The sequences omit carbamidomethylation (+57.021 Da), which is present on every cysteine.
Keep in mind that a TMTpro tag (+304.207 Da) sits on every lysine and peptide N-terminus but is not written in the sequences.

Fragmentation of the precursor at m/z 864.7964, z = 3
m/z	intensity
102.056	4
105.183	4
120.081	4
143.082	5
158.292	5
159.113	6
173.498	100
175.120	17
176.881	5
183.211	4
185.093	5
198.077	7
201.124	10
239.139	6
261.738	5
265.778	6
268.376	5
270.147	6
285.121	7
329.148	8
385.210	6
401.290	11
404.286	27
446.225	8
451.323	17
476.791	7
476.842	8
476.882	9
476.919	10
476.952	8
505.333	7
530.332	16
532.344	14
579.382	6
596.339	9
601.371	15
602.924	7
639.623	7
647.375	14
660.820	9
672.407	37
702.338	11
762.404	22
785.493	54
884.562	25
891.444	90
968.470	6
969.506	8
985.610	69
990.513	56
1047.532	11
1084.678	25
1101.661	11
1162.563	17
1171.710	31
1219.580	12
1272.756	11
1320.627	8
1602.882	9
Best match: VQDDEVGDGTTSVTVLAAELLR
How sure: 99%
Lower-ranked matches: none in contention
Formula: C104[13C]7H187N27[15N]2O41
Monoisotopic mass: 2591.3615 Da
Explained intensity: 66%
Backbone bonds with an ion: 20 of 21
Protein's organism: Mus musculus
What each peak is:
y1	175.120
y3	401.290
y4	530.332
y5	601.371
y6	672.407
y7	785.493
y8	884.562
y9	985.610
y10	1084.678
y11	1171.710
y12	1272.756
y16	1602.882
b1	404.286
b2	532.344
b3	647.375
b4	762.404
b5	891.444
b6	990.513
b7	1047.532
b8	1162.563
b9	1219.580
b10	1320.627
int AA	143.082
int VT	201.124
int VGDG	329.148
int LAAE	385.210
Imm-E	102.056

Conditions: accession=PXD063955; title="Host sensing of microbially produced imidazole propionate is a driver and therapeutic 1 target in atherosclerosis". Source organism: Mus musculus. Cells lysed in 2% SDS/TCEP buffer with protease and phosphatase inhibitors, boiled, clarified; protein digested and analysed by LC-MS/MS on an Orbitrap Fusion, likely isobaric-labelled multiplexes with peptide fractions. Enzyme used for proteolysis: trypsin. Instrument: Orbitrap Fusion; fragmentation: HCD.